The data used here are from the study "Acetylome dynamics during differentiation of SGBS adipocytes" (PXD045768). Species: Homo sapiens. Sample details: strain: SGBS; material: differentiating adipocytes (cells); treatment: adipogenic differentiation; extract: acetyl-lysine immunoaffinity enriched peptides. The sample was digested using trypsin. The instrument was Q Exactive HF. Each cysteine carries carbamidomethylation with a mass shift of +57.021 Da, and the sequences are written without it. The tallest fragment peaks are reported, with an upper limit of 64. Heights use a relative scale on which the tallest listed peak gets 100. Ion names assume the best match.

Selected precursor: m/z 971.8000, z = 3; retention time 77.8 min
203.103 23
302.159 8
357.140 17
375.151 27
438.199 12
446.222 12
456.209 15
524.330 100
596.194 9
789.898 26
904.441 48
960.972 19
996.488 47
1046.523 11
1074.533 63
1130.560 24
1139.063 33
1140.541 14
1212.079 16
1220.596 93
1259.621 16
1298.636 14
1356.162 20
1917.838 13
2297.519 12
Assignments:
- 524.330: y4+
- 1259.621: y11+
- 789.898: y13++ +RY
- 904.441: y16++ +GGD
- 960.972: y17++ +I
- 996.488: y18++ +A
- 1074.533: y20++ +GV
- 1139.063: y21++ +E
- 1298.636: y24++ +GVY
- 1356.162: y25++ +D
- 203.103: b2+ +TT
- 375.151: b4+ +DG
- 1220.596: b13+
- 1130.560: y21-NH3++
- 1212.079: y22-NH3++
- 357.140: b4-H2O+
- 456.209: b5-H2O+
Peptide: TTDGVYEGVAIGGDRYPGSTFMDHVLR (90%)
Monoisotopic mass: 2912.3763 Da
Bond coverage: 12 of 26
Protein: ATP-citrate synthase (ACLY, P53396)